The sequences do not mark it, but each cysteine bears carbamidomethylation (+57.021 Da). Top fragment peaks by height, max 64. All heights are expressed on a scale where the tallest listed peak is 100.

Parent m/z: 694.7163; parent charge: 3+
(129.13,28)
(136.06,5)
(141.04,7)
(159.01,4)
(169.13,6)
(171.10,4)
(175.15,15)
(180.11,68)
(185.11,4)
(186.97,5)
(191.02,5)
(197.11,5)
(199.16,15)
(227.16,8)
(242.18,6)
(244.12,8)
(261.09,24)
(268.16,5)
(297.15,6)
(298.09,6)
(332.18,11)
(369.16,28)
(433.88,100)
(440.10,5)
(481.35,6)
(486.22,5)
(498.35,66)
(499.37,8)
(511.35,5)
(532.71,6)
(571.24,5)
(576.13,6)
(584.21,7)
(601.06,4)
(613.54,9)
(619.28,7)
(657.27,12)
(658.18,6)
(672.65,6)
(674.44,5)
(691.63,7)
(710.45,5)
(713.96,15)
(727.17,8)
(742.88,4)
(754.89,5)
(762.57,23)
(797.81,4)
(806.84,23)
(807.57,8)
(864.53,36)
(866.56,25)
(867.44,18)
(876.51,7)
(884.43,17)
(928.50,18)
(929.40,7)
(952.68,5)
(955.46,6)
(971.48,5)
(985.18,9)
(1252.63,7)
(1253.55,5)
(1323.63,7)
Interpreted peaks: 159.01 imm W, 175.15 y(1), 199.16 a(2), 227.16 b(2), 433.88 b(7)-H2O++, 486.22 y(9)++, 613.54 y(16)-H2O+++, 674.44 y(6), 713.96 y(13)++, 806.84 y(14)++, 864.53 y(15)++, 866.56 b(7)-H2O, 884.43 b(7), 928.50 y(16)++, 955.46 b(8), 971.48 y(9), 985.18 y(17)++
Best candidate: LLKDWLDARPAEVGLTER (confidence 99%)
Formula: C93H152N26O28
Calculated monoisotopic mass: 2081.1269 Da
Matched intensity: 39%
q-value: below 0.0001
Order taken from the database: L6-D7, P10-E12, V13-E17

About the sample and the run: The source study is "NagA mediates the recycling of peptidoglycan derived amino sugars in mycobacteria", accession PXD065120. Sample species: Mycolicibacterium smegmatis. Whole-cell proteomics of Mycobacterium smegmatis wild type and a nagA deletion mutant grown in 7H9 medium to mid-exponential phase. The study asks how loss of the GlcNAc-6-P deacetylase NagA changes cell wall related protein abundance. Experimental condition: material: whole cells; medium: Middlebrook 7H9; time: mid-exponential phase (OD600 0.8); genotype: nagA deletion mutant. Digestion of the proteins employed trypsin. MS instrument: Orbitrap Fusion. The fragment scans are low resolution (about ±0.5 m/z).